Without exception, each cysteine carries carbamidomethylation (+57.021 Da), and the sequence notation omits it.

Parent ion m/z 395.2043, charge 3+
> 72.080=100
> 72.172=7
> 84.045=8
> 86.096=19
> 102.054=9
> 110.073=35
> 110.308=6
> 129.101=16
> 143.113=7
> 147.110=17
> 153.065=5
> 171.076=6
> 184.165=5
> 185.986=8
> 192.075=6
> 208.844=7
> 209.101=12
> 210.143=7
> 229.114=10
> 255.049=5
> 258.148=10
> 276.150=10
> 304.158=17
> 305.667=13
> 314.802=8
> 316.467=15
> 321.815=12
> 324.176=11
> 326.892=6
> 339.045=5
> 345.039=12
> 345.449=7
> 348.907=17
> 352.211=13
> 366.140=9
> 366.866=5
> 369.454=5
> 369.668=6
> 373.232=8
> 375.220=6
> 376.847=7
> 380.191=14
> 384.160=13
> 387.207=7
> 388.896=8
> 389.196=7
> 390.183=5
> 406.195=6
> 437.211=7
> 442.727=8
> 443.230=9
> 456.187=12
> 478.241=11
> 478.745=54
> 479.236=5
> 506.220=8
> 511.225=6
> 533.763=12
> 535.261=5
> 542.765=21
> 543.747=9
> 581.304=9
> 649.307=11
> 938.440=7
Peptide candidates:
  VEAHVSDAVEK (0.99)
Mass error: +2.5 ppm; Matched intensity: 41%; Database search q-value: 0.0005; Organism: Haloferax mediterranei; Order taken from the database: V5-D7
Fragment annotation:
Imm-V 72.080
Imm-E-H2O 84.045
Imm-E 102.054
Imm-H 110.073
y1-H2O 129.101
y1 147.110
b2 229.114
y2-H2O 258.148
y2 276.150
b7 2+ 369.668
y3 375.220
precursor-H2O 3+ 389.196
b4 437.211
y8 2+ 442.727
y8 2+ M+1 443.230
y9 2+ 478.241
y10-H2O 2+ 533.763
y10 2+ 542.765
y9-NH3 938.440

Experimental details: The sample was taken from Haloferax mediterranei ATCC 33500. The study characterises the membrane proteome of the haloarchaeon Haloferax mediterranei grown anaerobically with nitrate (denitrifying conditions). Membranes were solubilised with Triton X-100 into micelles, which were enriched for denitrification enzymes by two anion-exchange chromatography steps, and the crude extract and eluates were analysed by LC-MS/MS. enzyme=trypsin. Peptides were fragmented with CID.